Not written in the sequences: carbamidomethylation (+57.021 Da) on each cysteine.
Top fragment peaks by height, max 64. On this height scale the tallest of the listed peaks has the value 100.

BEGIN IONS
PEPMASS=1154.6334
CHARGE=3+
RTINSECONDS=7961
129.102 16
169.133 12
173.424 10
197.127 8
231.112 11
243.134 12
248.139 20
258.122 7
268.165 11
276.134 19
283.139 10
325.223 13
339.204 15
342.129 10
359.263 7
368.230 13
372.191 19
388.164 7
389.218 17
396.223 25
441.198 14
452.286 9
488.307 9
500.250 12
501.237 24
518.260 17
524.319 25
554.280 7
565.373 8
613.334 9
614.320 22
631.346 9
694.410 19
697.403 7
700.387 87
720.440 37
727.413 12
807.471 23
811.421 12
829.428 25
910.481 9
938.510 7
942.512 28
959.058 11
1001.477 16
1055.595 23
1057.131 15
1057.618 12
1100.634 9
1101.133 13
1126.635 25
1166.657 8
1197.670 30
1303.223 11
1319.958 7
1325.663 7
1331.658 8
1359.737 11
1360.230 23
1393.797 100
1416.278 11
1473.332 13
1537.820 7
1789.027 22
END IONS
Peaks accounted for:
y1-H2O 129.102
internal PV-CO 169.133
internal PV 197.127
internal LE 243.134
a2 248.139
b2-H2O 258.122
internal GIP 268.165
b2 276.134
internal PQG 283.139
internal PVK 325.223
internal PVAA 339.204
internal EPD 342.129
y3 359.263
b3-NH3 372.191
internal LNC 388.164
b3 389.218
internal PQGI 396.223
internal PDEV 441.198
internal PVAAL 452.286
y4 488.307
b4-H2O 500.250
b4-NH3 501.237
b4 518.260
internal PDEVL 554.280
internal PVAALL 565.373
b5-H2O 613.334
b5-NH3 614.320
b5 631.346
y13++ 697.403
y6 700.387
b6-NH3 727.413
y7-H2O 811.421
y7 829.428
y8 942.512
y18++ 959.058
b8-NH3 1001.477
y9 1055.595
y20++ 1057.131
y21++ 1100.634
y21++ iso1 1101.133
y10 1126.635
y11 1197.670
b11-H2O 1331.658
y25++ 1359.737
y25++ iso1 1360.230
y13 1393.797
y26++ 1416.278
y17 1789.027
Potential peptides: {"QFLELLNCLMSPVKPQGIPVAALLEPDEVLK": "very high"}
Mods: only the fixed ones; Chemical formula: C158H261N37O45S2; Calculated monoisotopic mass: 3460.8714 Da; Mass error: +2.0 ppm; Cleavages seen: 18 of 30; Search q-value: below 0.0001; Protein: Gem-associated protein 4 (GEMIN4, P57678); Protein positions: 623-653; Organism: Homo sapiens; Precursor neutral mass: 3460.878 Da

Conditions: Sampled organism(s): Homo sapiens. Recorded for this sample: strain: HepG2; material: cell lysate; extract: anti-Flag pull-down; time: 24 h after adenovirus. For digestion, trypsin was used. Spectra were acquired by HCD fragmentation; the instrument was Orbitrap Fusion.